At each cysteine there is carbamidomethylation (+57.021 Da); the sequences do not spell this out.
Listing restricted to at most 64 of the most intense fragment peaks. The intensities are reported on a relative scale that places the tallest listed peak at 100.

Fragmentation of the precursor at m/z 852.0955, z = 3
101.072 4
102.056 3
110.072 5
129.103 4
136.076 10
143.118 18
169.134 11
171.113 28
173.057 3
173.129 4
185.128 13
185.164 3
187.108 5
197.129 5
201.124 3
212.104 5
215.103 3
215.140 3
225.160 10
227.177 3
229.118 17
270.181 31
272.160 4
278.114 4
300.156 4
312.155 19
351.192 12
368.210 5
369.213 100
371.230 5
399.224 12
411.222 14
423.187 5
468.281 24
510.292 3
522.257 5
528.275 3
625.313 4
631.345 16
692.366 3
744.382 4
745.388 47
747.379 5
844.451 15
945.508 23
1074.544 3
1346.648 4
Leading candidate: GLVEPVDVVDNADGTQTVNYVPSR(+10) (almost certain, 99%)
Modifications: a heavy SILAC label on R24; Elemental formula: C103[13C]6H174N26[15N]4O40; Bonds covered: 12 of 23; Neutral mass: 2553.265 Da; Order not shown by the fragments: G1-L2, P5-A12, D13-Q16
Interpreted peaks: 185.128 is y1 | 272.160 is y2 | 369.213 is y3 | 468.281 is y4 | 631.345 is y5 | 745.388 is y6 | 844.451 is y7 | 945.508 is y8 | 1346.648 is y12 | 171.113 is b2 | 270.181 is b3 | 399.224 is b4 | 528.275 is y9-H2O++ | 692.366 is b7-H2O | 143.118 is a2 | 371.230 is a4 | 169.134 is internal PV-CO | 173.057 is internal DG | 173.129 is internal TV-CO | 187.108 is internal VD-CO | 197.129 is internal PV | 201.124 is internal TV | 215.103 is internal VD | 229.118 is internal VE | 278.114 is internal NY | 312.155 is internal PVD | 411.222 is internal PVDV | 510.292 is internal PVDVV | 101.072 is imm(Q) | 102.056 is imm(E) | 136.076 is imm(Y)

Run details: Sample details: organism: Homo sapiens; hepatitis C virus; strain: Huh7.5; material: cell lysate streptavidin pull-down; extract: biotinylated proteins, streptavidin enrichment, in-gel trypsin digest. Protein digestion was performed with trypsin. Acquisition: HCD on Q Exactive.